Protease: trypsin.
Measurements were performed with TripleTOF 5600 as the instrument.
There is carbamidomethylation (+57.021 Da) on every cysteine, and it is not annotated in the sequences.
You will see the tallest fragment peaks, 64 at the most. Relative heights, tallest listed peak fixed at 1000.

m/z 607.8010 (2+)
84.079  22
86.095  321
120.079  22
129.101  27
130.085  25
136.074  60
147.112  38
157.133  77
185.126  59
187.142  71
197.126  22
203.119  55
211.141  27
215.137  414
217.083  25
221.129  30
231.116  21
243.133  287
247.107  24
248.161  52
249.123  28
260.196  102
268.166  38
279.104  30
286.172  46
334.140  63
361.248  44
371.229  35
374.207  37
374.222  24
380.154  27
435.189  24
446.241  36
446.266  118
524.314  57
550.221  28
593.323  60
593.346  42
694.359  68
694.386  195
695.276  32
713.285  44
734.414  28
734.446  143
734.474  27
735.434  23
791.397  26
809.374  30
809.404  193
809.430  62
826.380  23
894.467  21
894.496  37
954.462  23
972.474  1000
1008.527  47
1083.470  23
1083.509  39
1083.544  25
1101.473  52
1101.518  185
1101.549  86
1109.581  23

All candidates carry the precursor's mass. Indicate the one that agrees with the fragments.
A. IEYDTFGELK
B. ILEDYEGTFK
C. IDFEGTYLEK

A (IEYDTFGELK).

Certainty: 99%
Peak annotations: 86.10 immonium L/I, 120.08 immonium F, 129.10 y(1)-18, 130.09 y(1)-17, 136.07 immonium Y, 147.11 y(1), 215.14 a(2), 217.08 DT internal, 221.13 TF-28 internal, 243.13 b(2), 249.12 TF internal, 260.20 y(2), 334.14 FGE internal, 371.23 y(3)-18, 435.19 TFGE internal, 446.27 y(4), 593.32 y(5), 694.39 y(6), 791.40 y(7)-18, 809.40 y(7), 954.46 y(8)-18, 972.47 y(8), 1083.51 y(9)-18, 1101.52 y(9)